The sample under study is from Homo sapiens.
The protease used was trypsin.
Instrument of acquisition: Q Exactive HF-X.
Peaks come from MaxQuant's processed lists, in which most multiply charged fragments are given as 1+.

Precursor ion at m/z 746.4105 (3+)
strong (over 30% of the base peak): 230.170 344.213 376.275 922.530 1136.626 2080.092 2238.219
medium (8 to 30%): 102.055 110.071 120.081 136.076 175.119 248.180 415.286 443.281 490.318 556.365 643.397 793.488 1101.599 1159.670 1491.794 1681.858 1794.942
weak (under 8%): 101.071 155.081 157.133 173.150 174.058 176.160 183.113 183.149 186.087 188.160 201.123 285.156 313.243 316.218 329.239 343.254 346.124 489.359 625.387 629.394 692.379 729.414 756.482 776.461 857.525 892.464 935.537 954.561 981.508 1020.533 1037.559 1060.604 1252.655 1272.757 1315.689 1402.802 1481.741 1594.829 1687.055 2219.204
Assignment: (tmt)-NVISLTEDVDEFRNK(tmt)
How sure: almost certain
Also possible: none close
Error: -0.4 ppm
Share of listed intensity explained: 57%
Bonds covered: 12 of 14
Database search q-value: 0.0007
From protein: Integrin beta-4 (ITGB4, P16144)
Protein positions: 205-219
Observed mass: 2236.210 Da
What each peak is:
| m/z | ion |
|---|---|
| 376.275 | y1 |
| 490.318 | y2 |
| 793.488 | y4 |
| 922.530 | y5 |
| 1037.559 | y6 |
| 1136.626 | y7 |
| 1481.741 | y10 |
| 1594.829 | y11 |
| 1681.858 | y12 |
| 1794.942 | y13 |
| 344.213 | b1 |
| 443.281 | b2 |
| 556.365 | b3 |
| 643.397 | b4 |
| 756.482 | b5 |
| 857.525 | b6 |
| 1101.599 | b8 |
| 1315.689 | b10 |
| 629.394 | y3-17 |
| 776.461 | y4-17 |
| 1020.533 | y6-17 |
| 625.387 | b4-18 |
| 316.218 | a1 |
| 415.286 | a2 |
| 183.113 | internal IS-18 |
| 201.123 | internal IS |
| 346.124 | internal TED |
| 102.055 | E immonium |
| 120.081 | F immonium |
| 230.170 | intact tag |